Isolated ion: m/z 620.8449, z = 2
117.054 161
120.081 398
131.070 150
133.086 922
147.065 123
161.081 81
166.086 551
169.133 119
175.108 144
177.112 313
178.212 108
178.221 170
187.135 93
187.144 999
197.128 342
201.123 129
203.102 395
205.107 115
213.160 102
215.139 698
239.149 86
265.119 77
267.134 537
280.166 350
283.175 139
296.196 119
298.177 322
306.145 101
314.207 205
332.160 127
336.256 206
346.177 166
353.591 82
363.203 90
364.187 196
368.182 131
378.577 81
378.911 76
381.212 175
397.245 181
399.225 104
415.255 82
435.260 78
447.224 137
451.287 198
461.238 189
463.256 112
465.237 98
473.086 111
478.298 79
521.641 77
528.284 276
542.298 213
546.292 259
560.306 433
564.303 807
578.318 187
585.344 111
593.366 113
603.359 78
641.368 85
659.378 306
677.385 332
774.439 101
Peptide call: TLVTYVPVTTF (prob. 99%)
PTMs: none
Precursor mass error: +0.1 ppm
Bond coverage: 9 of 10
Precursor neutral mass: 1239.675 Da
Order taken from the database: T1-L2
Assignments:
- y1, 166.09
- y2, 267.13
- y3, 368.18
- y5, 564.30
- b2, 215.14
- b3, 314.21
- b4, 415.26
- b5, 578.32
- b6, 677.39
- b7, 774.44
- y5-H2O, 546.29
- b2-H2O, 197.13
- b3-H2O, 296.20
- b4-H2O, 397.25
- b5-H2O, 560.31
- b6-H2O, 659.38
- a2, 187.14
- TT-CO internal, 175.11
- VT internal, 201.12
- TT internal, 203.10
- LV internal, 213.16
- TY internal, 265.12
- PVT-H2O internal, 280.17
- PVT internal, 298.18
- VTY-H2O internal, 346.18
- VTY internal, 364.19
- PVTT internal, 399.23
- TYVP internal, 461.24
- VTYV internal, 463.26
- immonium F, 120.08

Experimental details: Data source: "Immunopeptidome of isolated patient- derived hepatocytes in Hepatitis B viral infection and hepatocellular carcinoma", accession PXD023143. Species: Homo sapiens. Conditions of this sample: extract: HLA-I bound peptides (immunoprecipitation). Protease treatment was omitted before the peptides were measured. Peptides were fragmented with HCD and the spectra were recorded on Orbitrap Fusion Lumos.